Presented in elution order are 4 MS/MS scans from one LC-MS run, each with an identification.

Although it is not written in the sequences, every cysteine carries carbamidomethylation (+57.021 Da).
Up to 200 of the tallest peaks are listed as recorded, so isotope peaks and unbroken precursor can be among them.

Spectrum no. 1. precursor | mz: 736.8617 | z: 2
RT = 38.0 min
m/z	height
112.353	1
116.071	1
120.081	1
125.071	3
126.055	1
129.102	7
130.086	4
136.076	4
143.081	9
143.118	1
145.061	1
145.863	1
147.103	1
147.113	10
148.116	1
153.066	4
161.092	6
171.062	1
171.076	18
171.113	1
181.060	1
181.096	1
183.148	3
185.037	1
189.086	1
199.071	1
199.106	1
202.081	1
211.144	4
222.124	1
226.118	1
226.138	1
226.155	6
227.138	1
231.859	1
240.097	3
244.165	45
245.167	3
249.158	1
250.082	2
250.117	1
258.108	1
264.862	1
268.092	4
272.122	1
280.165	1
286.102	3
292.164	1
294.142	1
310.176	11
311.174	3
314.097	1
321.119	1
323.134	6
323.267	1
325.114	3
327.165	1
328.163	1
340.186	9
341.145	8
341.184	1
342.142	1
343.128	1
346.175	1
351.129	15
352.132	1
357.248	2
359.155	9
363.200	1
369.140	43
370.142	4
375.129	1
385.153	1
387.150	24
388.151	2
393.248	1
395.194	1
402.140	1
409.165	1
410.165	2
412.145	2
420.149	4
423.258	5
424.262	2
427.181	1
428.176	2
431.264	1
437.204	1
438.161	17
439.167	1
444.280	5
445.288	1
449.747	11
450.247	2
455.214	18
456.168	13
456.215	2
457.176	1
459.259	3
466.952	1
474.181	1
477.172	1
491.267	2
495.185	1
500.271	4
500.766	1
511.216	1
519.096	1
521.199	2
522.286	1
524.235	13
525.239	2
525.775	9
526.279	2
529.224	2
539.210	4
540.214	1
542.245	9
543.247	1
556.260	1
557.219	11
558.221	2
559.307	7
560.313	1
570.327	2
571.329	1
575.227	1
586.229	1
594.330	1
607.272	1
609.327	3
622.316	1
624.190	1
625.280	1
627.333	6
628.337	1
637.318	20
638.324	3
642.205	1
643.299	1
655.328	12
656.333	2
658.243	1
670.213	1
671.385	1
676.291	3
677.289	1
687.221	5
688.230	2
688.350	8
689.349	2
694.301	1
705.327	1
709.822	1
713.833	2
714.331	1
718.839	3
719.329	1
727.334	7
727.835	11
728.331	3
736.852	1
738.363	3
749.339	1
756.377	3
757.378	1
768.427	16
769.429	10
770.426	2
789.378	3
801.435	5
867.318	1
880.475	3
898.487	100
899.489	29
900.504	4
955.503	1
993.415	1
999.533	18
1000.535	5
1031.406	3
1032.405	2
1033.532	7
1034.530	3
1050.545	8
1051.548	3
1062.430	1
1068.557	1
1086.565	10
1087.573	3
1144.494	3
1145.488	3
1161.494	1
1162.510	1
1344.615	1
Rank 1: (pyro)-QSSTSTPLEDSIPK
Chance of being right: 0.99
Bonds covered: 12 of 13
Neutral mass: 1471.709 Da
Ion assignments: 147.113: y1 | 244.165: y2 | 357.248: y3 | 444.280: y4 | 559.307: y5 | 688.350: y6 | 801.435: y7 | 898.487: y8 | 449.747: y8^2 | 999.533: y9 | 500.271: y9^2 | 1086.565: y10 | 199.071: b2 | 286.102: b3 | 387.150: b4 | 474.181: b5 | 575.227: b6 | 129.102: y1-18 | 130.086: y1-17 | 226.155: y2-18 | 227.138: y2-17 | 880.475: y8-18 | 491.267: y9-18^2 | 1068.557: y10-18 | 181.060: b2-18 | 268.092: b3-18 | 369.140: b4-18 | 456.168: b5-18 | 557.219: b6-18 | 171.076: a2 | 258.108: a3 | 359.155: a4 | 161.092: int ST-28 | 171.113: int TP-28 | 181.096: int TP-18 | 183.148: int PL-28 | 189.086: int ST | 199.106: int TP | 211.144: int PL | 340.186: int PLE | 455.214: int PLED | 542.245: int PLEDS | 655.328: int PLEDSI | 148.116: y1 isotope | 245.167: y2 isotope | 370.142: b4-18 isotope | 388.151: b4 isotope | 450.247: y8^2 isotope | 456.215: int PLED isotope | 543.247: int PLEDS isotope | 558.221: b6-18 isotope | 560.313: y5 isotope | 656.333: int PLEDSI isotope | 689.349: y6 isotope | 899.489: y8 isotope | 1000.535: y9 isotope | 1087.573: y10 isotope

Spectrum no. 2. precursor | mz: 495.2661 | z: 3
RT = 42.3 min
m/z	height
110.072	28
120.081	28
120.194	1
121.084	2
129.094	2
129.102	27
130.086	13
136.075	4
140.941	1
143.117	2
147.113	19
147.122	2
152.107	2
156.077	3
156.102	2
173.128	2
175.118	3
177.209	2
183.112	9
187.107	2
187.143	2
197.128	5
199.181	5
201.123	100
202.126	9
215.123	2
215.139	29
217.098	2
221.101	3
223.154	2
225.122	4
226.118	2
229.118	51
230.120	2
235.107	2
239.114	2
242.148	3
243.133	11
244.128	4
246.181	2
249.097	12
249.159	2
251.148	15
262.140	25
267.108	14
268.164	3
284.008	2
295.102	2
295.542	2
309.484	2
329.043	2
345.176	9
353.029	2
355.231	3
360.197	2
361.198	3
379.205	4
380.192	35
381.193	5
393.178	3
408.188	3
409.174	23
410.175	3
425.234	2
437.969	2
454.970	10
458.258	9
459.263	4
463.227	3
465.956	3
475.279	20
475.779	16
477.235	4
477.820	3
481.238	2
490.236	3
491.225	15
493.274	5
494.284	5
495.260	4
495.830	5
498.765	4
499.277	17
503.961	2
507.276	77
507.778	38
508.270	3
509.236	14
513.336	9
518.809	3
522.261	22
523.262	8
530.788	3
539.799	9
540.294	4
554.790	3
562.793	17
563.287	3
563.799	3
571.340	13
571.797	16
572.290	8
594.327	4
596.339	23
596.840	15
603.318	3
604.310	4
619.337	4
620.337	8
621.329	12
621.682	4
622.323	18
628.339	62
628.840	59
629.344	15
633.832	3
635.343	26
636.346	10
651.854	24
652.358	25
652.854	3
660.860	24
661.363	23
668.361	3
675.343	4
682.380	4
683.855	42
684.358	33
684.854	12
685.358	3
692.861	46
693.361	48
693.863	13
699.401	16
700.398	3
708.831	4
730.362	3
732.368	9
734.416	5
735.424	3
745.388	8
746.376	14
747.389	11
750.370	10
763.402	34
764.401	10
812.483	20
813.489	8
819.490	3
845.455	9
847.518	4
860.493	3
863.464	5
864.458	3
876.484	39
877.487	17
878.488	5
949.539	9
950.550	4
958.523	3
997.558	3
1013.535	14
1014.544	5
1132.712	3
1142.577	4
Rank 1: VEIEHLQLLM(ox)DK
Chance of being right: 0.99
Bonds covered: 11 of 11
Neutral mass: 1482.776 Da
Ion assignments: 147.113: y1 | 262.140: y2 | 409.174: y3 | 522.261: y4 | 635.343: y5 | 763.402: y6 | 876.484: y7 | 1013.535: y8 | 507.276: y8^2 | 1142.577: y9 | 571.797: y9^2 | 628.339: y10^2 | 692.861: y11^2 | 229.118: b2 | 361.198: b6^2 | 129.102: y1-18 | 130.086: y1-17 | 244.128: y2-18 | 345.176: y3-64 | 458.258: y4-64 | 699.401: y6-64 | 745.388: y6-18 | 746.376: y6-17 | 812.483: y7-64 | 475.279: y8-64^2 | 498.765: y8-17^2 | 539.799: y9-64^2 | 562.793: y9-18^2 | 563.287: y9-17^2 | 596.339: y10-64^2 | 619.337: y10-18^2 | 660.860: y11-64^2 | 683.855: y11-18^2 | 603.318: b10-17^2 | 201.123: a2 | 215.139: int EI-28 | 223.154: int HL-28 | 225.122: int EI-18 | 239.114: int EH-28 | 242.148: int LQ | 243.133: int EI | 249.097: int EH-18 | 251.148: int HL | 267.108: int EH | 355.231: int LQL | 380.192: int IEH | 493.274: int IEHL | 509.236: int EIEH | 110.072: immonium H | 202.126: a2 isotope | 230.120: b2 isotope | 381.193: int IEH isotope | 410.175: y3 isotope | 459.263: y4-64 isotope | 475.779: y8-64^2 isotope | 507.778: y8^2 isotope | 523.262: y4 isotope | 596.840: y10-64^2 isotope | 628.840: y10^2 isotope | 629.344: y10^2 2nd isotope | 636.346: y5 isotope | 661.363: y11-64^2 isotope | 684.358: y11-18^2 isotope | 684.854: y11-18^2 2nd isotope | 685.358: y11-18^2 3rd isotope | 693.361: y11^2 isotope | 693.863: y11^2 2nd isotope | 764.401: y6 isotope | 813.489: y7-64 isotope | 877.487: y7 isotope | 878.488: y7 2nd isotope | 1014.544: y8 isotope

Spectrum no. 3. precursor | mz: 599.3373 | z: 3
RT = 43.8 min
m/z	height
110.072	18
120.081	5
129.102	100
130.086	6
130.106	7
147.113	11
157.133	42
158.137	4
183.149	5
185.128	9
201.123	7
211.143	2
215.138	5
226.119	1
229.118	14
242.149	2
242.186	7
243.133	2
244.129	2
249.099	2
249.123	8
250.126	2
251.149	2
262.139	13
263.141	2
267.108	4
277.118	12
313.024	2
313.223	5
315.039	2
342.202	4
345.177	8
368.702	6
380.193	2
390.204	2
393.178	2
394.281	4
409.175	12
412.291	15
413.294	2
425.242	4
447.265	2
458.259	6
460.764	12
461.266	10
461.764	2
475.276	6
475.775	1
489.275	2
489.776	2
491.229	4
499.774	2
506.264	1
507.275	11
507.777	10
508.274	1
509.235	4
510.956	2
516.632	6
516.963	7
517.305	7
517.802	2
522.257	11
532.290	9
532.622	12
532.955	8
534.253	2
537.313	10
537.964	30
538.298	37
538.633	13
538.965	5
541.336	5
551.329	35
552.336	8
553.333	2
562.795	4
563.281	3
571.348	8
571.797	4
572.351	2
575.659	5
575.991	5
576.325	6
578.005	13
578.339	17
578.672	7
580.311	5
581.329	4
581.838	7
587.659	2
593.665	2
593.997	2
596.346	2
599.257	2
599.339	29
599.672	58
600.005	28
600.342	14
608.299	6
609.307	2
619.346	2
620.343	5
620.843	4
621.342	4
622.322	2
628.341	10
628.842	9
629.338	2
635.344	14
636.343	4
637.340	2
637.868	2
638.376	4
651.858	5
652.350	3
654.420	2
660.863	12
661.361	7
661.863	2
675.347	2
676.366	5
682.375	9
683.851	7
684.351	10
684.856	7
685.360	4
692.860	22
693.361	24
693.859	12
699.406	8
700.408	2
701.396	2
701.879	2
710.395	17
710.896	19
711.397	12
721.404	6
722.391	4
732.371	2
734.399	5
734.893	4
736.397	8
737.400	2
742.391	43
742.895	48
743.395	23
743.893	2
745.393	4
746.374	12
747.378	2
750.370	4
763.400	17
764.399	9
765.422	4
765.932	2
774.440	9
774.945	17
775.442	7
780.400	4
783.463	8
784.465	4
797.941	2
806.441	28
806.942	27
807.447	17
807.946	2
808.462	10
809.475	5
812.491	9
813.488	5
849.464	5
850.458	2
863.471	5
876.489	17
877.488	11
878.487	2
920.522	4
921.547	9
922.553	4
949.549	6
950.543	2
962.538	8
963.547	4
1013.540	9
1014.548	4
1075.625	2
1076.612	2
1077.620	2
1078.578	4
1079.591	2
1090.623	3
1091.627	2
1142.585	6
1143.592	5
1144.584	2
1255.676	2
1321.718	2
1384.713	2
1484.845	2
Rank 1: ALKVEIEHLQLLM(ox)DK
Chance of being right: 0.99
Bonds covered: 14 of 14
Neutral mass: 1794.990 Da
Ion assignments: 147.113: y1 | 262.139: y2 | 409.175: y3 | 522.257: y4 | 635.344: y5 | 763.400: y6 | 876.489: y7 | 1013.540: y8 | 507.275: y8^2 | 1142.585: y9 | 571.797: y9^2 | 1255.676: y10 | 628.341: y10^2 | 1384.713: y11 | 692.860: y11^2 | 742.391: y12^2 | 806.441: y13^2 | 537.964: y13^3 | 575.659: y14^3 | 185.128: b2 | 313.223: b3 | 412.291: b4 | 541.336: b5 | 654.420: b6 | 783.463: b7 | 920.522: b8 | 460.764: b8^2 | 517.305: b9^2 | 581.329: b10^2 | 637.868: b11^2 | 129.102: y1-18 | 130.086: y1-17 | 244.129: y2-18 | 345.177: y3-64 | 458.259: y4-64 | 571.348: y5-64 | 699.406: y6-64 | 745.393: y6-18 | 746.374: y6-17 | 812.491: y7-64 | 949.549: y8-64 | 475.276: y8-64^2 | 562.795: y9-18^2 | 563.281: y9-17^2 | 660.863: y11-64^2 | 683.851: y11-18^2 | 684.351: y11-17^2 | 710.395: y12-64^2 | 774.440: y13-64^2 | 394.281: b4-18 | 157.133: a2 | 578.005: p-64^3 | 593.665: p-17^3 | 599.339: p^3 | 342.202: int VEI | 380.193: int IEH | 509.235: int EIEH | 110.072: immonium H | 130.106: y1-18 isotope | 158.137: a2 isotope | 263.141: y2 isotope | 413.294: b4 isotope | 461.266: b8^2 isotope | 461.764: b8^2 2nd isotope | 475.775: y8-64^2 isotope | 507.777: y8^2 isotope | 508.274: y8^2 2nd isotope | 517.802: b9^2 isotope | 538.298: y13^3 isotope | 538.633: y13^3 2nd isotope | 538.965: y13^3 3rd isotope | 572.351: y5-64 isotope | 575.991: y14^3 isotope | 576.325: y14^3 2nd isotope | 578.339: p-64^3 isotope | 578.672: p-64^3 2nd isotope | 593.997: p-17^3 isotope | 599.672: p^3 isotope | 600.005: p^3 2nd isotope | 600.342: p^3 3rd isotope | 628.842: y10^2 isotope | 636.343: y5 isotope | 661.361: y11-64^2 isotope | 661.863: y11-64^2 2nd isotope | 684.856: y11-17^2 isotope | 685.360: y11-17^2 2nd isotope | 693.361: y11^2 isotope | 693.859: y11^2 2nd isotope | 700.408: y6-64 isotope | 710.896: y12-64^2 isotope | 711.397: y12-64^2 2nd isotope | 742.895: y12^2 isotope | 743.395: y12^2 2nd isotope | 743.893: y12^2 3rd isotope | 747.378: y6-17 isotope | 764.399: y6 isotope | 774.945: y13-64^2 isotope | 775.442: y13-64^2 2nd isotope | 784.465: b7 isotope | 806.942: y13^2 isotope | 807.447: y13^2 2nd isotope | 807.946: y13^2 3rd isotope | 813.488: y7-64 isotope | 877.488: y7 isotope | 878.487: y7 2nd isotope | 1014.548: y8 isotope | 1143.592: y9 isotope

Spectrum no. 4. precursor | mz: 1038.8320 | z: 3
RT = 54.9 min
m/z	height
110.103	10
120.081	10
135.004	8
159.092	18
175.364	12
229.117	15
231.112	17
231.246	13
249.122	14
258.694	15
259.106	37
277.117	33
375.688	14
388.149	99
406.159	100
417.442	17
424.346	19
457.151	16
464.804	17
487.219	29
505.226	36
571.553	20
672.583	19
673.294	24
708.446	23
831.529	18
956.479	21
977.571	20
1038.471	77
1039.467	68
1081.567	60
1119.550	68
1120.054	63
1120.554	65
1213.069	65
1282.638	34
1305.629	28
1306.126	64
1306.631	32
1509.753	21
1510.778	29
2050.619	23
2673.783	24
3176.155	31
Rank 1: EFEVWWAEEATNLQVNSPAVNSLDHTK
Chance of being right: 0.90
Bonds covered: 7 of 26
Neutral mass: 3113.474 Da
Ion assignments: 1081.567: y10 | 1282.638: y12 | 1509.753: y14 | 1119.550: y21^2 | 1305.629: y23^2 | 277.117: b2 | 406.159: b3 | 505.226: b4 | 259.106: b2-18 | 388.149: b3-18 | 487.219: b4-18 | 673.294: b5-18 | 249.122: a2 | 229.117: int EV | 120.081: immonium F | 159.092: immonium W | 1120.054: y21^2 isotope | 1120.554: y21^2 2nd isotope | 1306.126: y23^2 isotope | 1306.631: y23^2 2nd isotope

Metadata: The sample was taken from Homo sapiens. enzyme=trypsin. Note that fragmentation was by HCD.